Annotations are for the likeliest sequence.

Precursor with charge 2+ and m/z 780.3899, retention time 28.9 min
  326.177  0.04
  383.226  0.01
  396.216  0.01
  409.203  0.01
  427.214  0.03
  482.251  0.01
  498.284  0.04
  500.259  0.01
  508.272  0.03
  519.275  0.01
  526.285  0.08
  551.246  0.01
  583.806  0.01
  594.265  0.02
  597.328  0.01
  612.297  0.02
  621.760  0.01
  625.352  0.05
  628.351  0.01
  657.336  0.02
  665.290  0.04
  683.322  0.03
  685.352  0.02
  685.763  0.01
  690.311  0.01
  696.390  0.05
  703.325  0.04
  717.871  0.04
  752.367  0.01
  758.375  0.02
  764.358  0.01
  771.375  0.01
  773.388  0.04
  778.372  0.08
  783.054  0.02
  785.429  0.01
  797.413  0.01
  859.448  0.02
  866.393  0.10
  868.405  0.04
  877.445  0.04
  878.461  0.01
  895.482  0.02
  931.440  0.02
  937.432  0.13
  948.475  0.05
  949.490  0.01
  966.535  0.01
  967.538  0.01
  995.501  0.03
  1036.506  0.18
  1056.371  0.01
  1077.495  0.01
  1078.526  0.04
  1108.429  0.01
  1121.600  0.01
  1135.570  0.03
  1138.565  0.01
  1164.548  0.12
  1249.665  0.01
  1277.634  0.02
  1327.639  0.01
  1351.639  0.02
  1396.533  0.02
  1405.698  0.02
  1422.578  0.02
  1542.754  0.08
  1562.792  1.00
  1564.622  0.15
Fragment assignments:
m/z 594.265: y5
m/z 665.290: y6 +A
m/z 778.372: y7 +I
m/z 877.445: y8 +V
m/z 948.475: y9 +A
m/z 1164.548: y11 +SE
m/z 1277.634: y12 +L
m/z 1405.698: y13 +Q
m/z 612.297: b6
m/z 895.482: b9 +AVI
m/z 966.535: b10 +A
m/z 859.448: y8-18
m/z 931.440: y9-17
m/z 878.461: b9-17
m/z 949.490: b10-17
m/z 771.375: parent-18^2+
m/z 967.538: b10 13C
Likeliest peptide: GPQLSEAVIADMNSK
Confidence in the match: 0.99
Precursor error: -0.6 ppm
Cleavages seen: 8 of 14
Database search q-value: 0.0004
Observed mass: 1558.765 Da
Stretches of unproven order: G1-P2, S5-E6, D11-K15

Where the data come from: The sample derives from Periconia digitata. enzyme=trypsin. These spectra were measured on timsTOF Pro.